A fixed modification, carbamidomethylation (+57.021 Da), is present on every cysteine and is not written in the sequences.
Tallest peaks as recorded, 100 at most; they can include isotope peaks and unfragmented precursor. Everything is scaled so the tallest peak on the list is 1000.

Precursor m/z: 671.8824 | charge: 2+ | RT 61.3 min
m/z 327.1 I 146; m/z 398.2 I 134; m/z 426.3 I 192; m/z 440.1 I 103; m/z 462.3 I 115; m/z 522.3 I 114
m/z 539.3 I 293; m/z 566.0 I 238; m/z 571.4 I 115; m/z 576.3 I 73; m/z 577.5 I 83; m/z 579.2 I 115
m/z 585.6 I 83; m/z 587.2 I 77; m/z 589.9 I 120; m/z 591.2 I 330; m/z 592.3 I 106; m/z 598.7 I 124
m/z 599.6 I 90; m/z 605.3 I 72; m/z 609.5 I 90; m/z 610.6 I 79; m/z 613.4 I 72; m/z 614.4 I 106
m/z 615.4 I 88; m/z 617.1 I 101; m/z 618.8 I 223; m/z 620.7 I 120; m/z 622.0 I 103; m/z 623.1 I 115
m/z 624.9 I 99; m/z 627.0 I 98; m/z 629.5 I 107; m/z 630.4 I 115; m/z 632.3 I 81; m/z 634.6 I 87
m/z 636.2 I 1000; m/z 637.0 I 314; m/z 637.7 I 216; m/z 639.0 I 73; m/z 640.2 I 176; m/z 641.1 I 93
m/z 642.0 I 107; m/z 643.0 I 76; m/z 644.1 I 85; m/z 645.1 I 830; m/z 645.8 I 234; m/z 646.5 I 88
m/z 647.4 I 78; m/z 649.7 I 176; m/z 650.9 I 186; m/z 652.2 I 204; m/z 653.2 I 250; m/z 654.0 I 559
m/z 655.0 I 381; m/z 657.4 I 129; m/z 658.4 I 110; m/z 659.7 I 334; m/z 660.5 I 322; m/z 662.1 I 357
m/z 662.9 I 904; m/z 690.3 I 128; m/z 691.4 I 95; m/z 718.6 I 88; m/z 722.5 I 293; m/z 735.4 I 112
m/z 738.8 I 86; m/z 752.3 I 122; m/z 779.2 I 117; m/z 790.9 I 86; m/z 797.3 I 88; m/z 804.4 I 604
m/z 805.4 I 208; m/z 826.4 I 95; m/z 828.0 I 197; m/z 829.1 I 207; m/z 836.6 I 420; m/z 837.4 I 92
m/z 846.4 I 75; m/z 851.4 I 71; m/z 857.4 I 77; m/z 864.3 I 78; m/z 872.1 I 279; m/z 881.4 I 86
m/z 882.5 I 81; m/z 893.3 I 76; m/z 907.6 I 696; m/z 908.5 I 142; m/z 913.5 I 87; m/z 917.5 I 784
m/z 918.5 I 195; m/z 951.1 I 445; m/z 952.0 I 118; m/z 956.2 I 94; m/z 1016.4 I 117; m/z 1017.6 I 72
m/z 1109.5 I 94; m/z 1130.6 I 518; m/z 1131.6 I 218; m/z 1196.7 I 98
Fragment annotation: 327.1 [b3] | 426.3 [b4] | 462.3 [y4] | 522.3 [b5-NH3] | 539.3 [b5] | 566.0 [y10 2+] | 591.2 [y5] | 592.3 [y5 M+1] | 662.9 [prec-H2O 2+] | 690.3 [y6] | 735.4 [b7-NH3] | 804.4 [y7] | 805.4 [y7 M+1] | 864.3 [b8-NH3] | 917.5 [y8] | 918.5 [y8 M+1] | 1016.4 [y9] | 1017.6 [y9 M+1] | 1109.5 [b10] | 1130.6 [y10] | 1131.6 [y10 M+1] | 1196.7 [b11]
Peptide: LVNVLNVEDLSK [0.99]
Molecular formula: C59H103N15O20
Calculated mass: 1341.7504 Da
Share of listed intensity explained: 29%
Precursor neutral mass: 1341.750 Da
Order not fixed by the main ion series: L1-V2, D9-L10

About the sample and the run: Proteins were subjected to digestion with trypsin. Precursors were fragmented using CID. Fragments were measured at unit resolution, so match them within 0.5 m/z.